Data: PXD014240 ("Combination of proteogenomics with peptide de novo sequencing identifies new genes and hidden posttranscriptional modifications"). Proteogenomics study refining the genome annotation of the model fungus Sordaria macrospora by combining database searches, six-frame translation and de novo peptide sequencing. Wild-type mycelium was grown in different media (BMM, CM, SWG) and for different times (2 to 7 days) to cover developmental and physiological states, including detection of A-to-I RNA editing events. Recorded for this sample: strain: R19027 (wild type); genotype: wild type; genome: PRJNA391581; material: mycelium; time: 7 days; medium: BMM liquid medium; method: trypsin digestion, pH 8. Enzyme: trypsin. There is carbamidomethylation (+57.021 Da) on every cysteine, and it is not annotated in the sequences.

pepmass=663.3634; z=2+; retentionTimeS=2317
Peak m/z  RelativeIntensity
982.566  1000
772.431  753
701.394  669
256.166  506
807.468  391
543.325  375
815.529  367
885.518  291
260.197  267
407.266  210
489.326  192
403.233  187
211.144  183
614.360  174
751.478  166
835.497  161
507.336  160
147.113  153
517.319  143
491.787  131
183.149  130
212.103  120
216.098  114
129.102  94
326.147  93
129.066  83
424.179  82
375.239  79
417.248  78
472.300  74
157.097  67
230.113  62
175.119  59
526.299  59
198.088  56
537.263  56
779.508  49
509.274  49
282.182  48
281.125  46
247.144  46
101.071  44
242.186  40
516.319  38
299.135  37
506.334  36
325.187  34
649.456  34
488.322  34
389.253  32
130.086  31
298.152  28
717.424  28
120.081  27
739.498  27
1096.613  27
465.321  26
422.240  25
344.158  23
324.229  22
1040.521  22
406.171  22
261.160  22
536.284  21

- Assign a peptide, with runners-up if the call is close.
  GATNPLASAPGTIR
Probability: 99%

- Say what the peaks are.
  101.07 [a2], 129.07 [b2], 175.12 [y1], 183.15 [internal-PL-CO], 198.09 [internal-TN-H2O], 211.14 [internal-PL], 212.10 [b3-H2O], 216.10 [internal-TN], 230.11 [b3], 282.18 [internal-PLA], 325.19 [internal-NPL], 326.15 [b4-H2O], 344.16 [b4], 389.25 [y3], 424.18 [b5-NH3], 491.79 [y10++], 526.30 [y5-NH3], 536.28 [b6-H2O], 537.26 [b6-NH3], 543.33 [y5], 614.36 [y6], 701.39 [y7], 772.43 [y8], 885.52 [y9], 982.57 [y10], 1096.61 [y11]

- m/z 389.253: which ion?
  Peak at m/z 389.253, assigned y3: the last 3 residues (TIR), charge 1+.

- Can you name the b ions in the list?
  b2, b3 and b4.

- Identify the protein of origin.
  Nucleoside diphosphate kinase (SMACR_04392, A0A8S8ZKY4), residues 218 to 231.